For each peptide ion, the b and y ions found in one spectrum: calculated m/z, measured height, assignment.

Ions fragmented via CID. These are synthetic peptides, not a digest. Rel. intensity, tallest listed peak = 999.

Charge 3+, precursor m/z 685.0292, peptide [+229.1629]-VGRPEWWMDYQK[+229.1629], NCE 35
271.684 40 b_3 2+
320.211 10 b_4 2+
329.239 40 b_1
334.202 20 y_3 2+
376.276 170 y_1
384.732 180 b_5 2+
386.260 10 b_2
457.236 10 y_5 2+
477.772 40 b_6 2+
504.334 110 y_2
542.361 50 b_3
550.276 20 y_6 2+
570.811 230 b_7 2+
636.331 120 b_8 2+
639.414 50 b_4
643.315 40 y_7 2+
667.398 869 y_3
693.845 999 b_9 2+
756.363 10 y_9 2+
768.457 20 b_5
775.377 110 b_10 2+
782.425 180 y_4
839.406 80 b_11 2+
862.924 70 y_11 2+
913.465 140 y_5
954.536 30 b_6
1099.544 40 y_6
1140.615 30 b_7
1285.624 30 y_7
1386.683 30 b_9

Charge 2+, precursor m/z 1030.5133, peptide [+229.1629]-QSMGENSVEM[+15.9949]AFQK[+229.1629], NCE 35
358.229 10 b_1
376.276 10 y_1
651.403 10 y_3
714.356 10 y_10 2+
722.440 10 y_4
762.365 20 b_5
876.408 10 b_6
963.440 10 b_7
998.518 999 y_6
1062.509 10 b_8
1191.551 20 b_9

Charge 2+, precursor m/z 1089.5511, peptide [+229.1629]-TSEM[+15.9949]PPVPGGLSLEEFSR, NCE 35
331.218 20 b_1
409.219 40 y_3
418.250 50 b_2
519.267 80 y_9 2+
538.262 70 y_4
547.292 380 b_3
667.305 30 y_5
694.328 230 b_4
742.891 100 y_14 2+
780.389 30 y_6
791.381 20 b_5
867.421 70 y_7
924.446 120 y_17 2+
980.505 20 y_8
987.502 340 b_7
1037.526 50 y_9
1094.548 30 y_10
1141.576 10 b_9
1191.600 999 y_11
1198.598 10 b_10
1290.669 30 y_12
1311.682 30 b_11
1387.722 120 y_13
1484.774 779 y_14
1511.798 10 b_13
1631.810 80 y_15
1640.840 40 b_14
1760.852 10 y_16
1769.883 20 b_15
1847.884 20 y_17

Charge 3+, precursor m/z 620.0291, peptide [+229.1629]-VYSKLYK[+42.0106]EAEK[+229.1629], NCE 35
288.681 10 y_3 2+
329.239 90 b_1
353.203 20 y_4 2+
354.218 20 b_4 2+
376.276 799 y_1
410.760 70 b_5 2+
438.255 290 y_5 2+
492.302 180 b_2
505.318 839 y_2
519.787 500 y_6 2+
576.355 999 y_3
577.345 959 b_7 2+
579.334 70 b_3
640.377 20 y_8 2+
641.866 470 b_8 2+
677.384 569 b_9 2+
683.893 40 y_9 2+
705.398 759 y_4
707.429 90 b_4
741.906 380 b_10 2+
765.424 10 y_10 2+
820.513 200 b_5
875.504 460 y_5
983.576 180 b_6
1038.567 90 y_6
1153.682 30 b_7

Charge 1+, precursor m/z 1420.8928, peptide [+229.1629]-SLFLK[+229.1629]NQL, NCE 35
430.286 40 b_2
577.355 170 b_3
690.439 170 b_4
731.461 250 y_4
844.545 190 y_5
991.614 250 y_6
1047.697 909 b_5
1104.698 230 y_7
1161.740 779 b_6
1289.798 999 b_7

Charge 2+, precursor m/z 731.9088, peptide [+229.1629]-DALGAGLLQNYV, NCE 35
345.197 375 b_1
395.193 125 y_3
416.234 125 b_2
523.251 375 y_4
529.318 999 b_3
586.340 375 b_4
636.335 500 y_5
657.377 500 b_5
714.398 500 b_6
749.419 125 y_6
806.441 375 y_7
827.482 999 b_7
877.478 125 y_8
934.499 624 y_9
940.567 999 b_8
1068.625 624 b_9
1118.620 125 y_11
1182.668 375 b_10

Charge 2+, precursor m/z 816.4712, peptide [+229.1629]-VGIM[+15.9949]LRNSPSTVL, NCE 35
499.344 166 b_3
701.390 500 b_11 2+
750.924 999 b_12 2+
759.464 166 b_5
1303.704 166 y_12

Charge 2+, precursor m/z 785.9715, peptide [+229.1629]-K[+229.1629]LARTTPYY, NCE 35
345.145 57 y_2
442.197 189 y_3
464.329 132 b_4 2+
492.761 75 y_8 2+
514.853 57 b_5 2+
543.245 396 y_4
565.377 189 b_6 2+
587.428 302 b_1
613.903 132 b_7 2+
695.435 999 b_8 2+
700.512 151 b_2
771.549 113 b_3
800.394 75 y_6
871.431 151 y_7
927.650 57 b_4
984.515 283 y_8
1028.698 38 b_5
1129.746 226 b_6

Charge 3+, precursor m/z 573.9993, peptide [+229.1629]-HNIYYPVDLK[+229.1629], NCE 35
297.682 100 b_3 2+
352.231 67 y_4 2+
376.276 300 y_1
379.213 416 b_4 2+
400.758 999 y_5 2+
460.745 583 b_5 2+
481.272 50 b_2
482.289 300 y_6 2+
489.360 233 y_2
509.271 400 b_6 2+
558.806 283 b_7 2+
563.821 83 y_7 2+
594.356 150 b_3
604.387 566 y_3
616.319 466 b_8 2+
672.861 300 b_9 2+
703.455 133 y_4
757.419 350 b_4
800.508 699 y_5
920.483 699 b_5
963.571 50 y_6

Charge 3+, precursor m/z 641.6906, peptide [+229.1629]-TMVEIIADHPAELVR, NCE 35
331.218 10 b_1
342.706 90 y_6 2+
387.271 80 y_3
411.235 240 y_7 2+
462.258 30 b_2
468.749 50 y_8 2+
504.267 120 y_9 2+
516.314 40 y_4
561.327 90 b_3
587.351 90 y_5
617.351 120 y_11 2+
620.334 490 b_9 2+
668.860 20 b_10 2+
684.404 999 y_6
690.369 290 b_4
704.379 30 b_11 2+
768.900 180 b_12 2+
803.453 370 b_5
821.463 160 y_7
825.442 160 b_13 2+
874.976 180 b_14 2+
916.538 120 b_6
936.490 120 y_8
987.575 80 b_7
1007.527 120 y_9
1102.602 350 b_8
1120.611 30 y_10
1239.661 20 b_9

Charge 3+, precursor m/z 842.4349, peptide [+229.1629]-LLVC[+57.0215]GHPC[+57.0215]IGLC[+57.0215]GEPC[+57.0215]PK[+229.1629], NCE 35
317.183 10 y_3 2+
343.254 60 b_1
365.710 40 y_4 2+
376.276 100 y_1
430.231 80 y_5 2+
455.263 100 b_6 2+
456.338 60 b_2
473.328 290 y_2
503.789 30 b_7 2+
538.757 60 y_7 2+
555.407 60 b_3
583.804 200 b_8 2+
595.299 70 y_8 2+
633.359 40 y_3
640.346 200 b_9 2+
668.857 310 b_10 2+
680.352 40 y_10 2+
715.437 80 b_4
725.399 290 b_11 2+
730.412 879 y_4
760.367 60 y_11 2+
772.459 200 b_5
805.414 120 b_12 2+
808.893 599 y_12 2+
833.925 60 b_13 2+
859.455 70 y_5
877.423 20 y_13 2+
898.446 999 b_14 2+
905.934 20 y_14 2+
909.518 649 b_6
916.476 250 y_6
946.973 40 b_15 2+
985.949 30 y_15 2+
1006.571 10 b_7
1026.988 50 b_16 2+
1035.483 30 y_16 2+
1075.515 40 b_17 2+
1076.507 220 y_7
1092.025 50 y_17 2+
1166.601 40 b_8
1189.591 60 y_8
1246.612 180 y_9
1279.685 20 b_9
1359.696 50 y_10
1449.791 20 b_11
1519.727 10 y_11
1616.780 20 y_12
1795.885 20 b_14

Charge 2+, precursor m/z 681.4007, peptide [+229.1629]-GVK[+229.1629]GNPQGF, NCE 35
287.192 40 b_1
386.260 50 b_2
400.773 50 b_4 2+
448.219 190 y_4
457.795 589 b_5 2+
488.774 10 y_7 2+
506.321 200 b_6 2+
562.262 50 y_5
570.351 999 b_7 2+
598.861 569 b_8 2+
619.283 20 y_6
743.518 90 b_3
800.539 60 b_4
914.582 669 b_5
976.541 90 y_7
1075.610 20 y_8